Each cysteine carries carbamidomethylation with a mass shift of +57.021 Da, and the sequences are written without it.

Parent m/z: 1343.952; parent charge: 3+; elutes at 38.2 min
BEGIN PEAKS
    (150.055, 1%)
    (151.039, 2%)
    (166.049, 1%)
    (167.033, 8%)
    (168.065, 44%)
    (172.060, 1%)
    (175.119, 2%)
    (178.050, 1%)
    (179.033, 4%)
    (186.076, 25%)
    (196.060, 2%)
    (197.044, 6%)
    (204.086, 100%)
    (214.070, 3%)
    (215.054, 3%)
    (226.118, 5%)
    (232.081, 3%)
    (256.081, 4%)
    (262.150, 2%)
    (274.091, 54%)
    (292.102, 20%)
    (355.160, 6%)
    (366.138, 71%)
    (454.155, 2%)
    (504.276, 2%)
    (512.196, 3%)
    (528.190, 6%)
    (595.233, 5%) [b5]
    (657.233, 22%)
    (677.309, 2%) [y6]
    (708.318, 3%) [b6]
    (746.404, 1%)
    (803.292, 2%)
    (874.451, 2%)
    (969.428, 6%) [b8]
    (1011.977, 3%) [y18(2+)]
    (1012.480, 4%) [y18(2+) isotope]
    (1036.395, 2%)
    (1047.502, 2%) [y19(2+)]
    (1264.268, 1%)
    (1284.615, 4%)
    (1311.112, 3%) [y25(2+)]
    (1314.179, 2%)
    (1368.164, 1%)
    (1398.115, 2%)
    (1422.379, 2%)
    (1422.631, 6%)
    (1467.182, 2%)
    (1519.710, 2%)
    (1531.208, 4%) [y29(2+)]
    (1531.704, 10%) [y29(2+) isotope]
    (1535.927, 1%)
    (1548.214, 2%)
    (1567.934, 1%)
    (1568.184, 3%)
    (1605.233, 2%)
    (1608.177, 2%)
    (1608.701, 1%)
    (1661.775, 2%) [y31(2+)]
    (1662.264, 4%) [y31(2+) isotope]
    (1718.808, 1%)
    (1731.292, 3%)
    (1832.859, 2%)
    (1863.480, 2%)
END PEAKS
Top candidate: [-17.0265]-QEPQEINFPDDLPGSNTAAPVQETLHGCQPVTQEDGK (60%)
Observed mass: 4028.834 Da

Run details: Enzyme used for proteolysis: trypsin. The data were collected using HCD fragmentation.